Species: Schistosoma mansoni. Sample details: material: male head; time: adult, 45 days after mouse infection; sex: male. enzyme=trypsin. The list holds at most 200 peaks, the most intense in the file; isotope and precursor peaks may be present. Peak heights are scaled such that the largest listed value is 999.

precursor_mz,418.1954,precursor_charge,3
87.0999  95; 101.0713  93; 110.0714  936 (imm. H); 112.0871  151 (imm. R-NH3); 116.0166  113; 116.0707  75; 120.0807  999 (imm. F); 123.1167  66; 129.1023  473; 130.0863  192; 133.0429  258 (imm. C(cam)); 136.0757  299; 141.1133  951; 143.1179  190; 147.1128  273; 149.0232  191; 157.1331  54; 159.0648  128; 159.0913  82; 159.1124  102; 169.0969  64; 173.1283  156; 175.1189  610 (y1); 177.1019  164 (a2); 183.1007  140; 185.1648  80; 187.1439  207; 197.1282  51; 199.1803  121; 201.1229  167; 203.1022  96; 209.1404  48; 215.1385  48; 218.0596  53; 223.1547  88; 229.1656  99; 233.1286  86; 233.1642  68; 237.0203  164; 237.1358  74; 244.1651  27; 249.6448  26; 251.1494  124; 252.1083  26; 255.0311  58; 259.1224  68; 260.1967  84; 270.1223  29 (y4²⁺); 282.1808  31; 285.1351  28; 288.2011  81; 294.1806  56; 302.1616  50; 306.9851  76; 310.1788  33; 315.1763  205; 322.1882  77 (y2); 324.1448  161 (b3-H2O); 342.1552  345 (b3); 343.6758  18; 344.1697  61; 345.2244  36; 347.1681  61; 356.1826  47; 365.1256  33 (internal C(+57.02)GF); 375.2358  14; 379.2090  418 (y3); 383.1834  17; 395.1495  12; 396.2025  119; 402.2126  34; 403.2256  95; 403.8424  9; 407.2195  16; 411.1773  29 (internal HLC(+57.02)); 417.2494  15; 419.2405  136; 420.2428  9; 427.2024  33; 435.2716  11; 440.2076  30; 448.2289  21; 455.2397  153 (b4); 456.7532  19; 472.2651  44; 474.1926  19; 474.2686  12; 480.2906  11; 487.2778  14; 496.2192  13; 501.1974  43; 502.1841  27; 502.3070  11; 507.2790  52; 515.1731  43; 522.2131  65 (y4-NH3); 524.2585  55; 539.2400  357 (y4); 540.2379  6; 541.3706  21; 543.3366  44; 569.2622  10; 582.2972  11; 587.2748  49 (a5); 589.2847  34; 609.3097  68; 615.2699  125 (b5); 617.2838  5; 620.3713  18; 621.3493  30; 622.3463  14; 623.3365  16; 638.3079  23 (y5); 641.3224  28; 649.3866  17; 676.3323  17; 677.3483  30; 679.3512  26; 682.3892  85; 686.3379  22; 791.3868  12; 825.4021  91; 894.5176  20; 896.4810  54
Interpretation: GFHLC(+57.02)VC(+57.02)GFR
Assignment confidence: 0.99
Other possibilities: none in contention
Modified residues: carbamidomethylation on C5 and carbamidomethylation on C7
Formula: C55H81N17O13S2
Bonds covered: 7 of 9
Precursor neutral mass: 1251.564 Da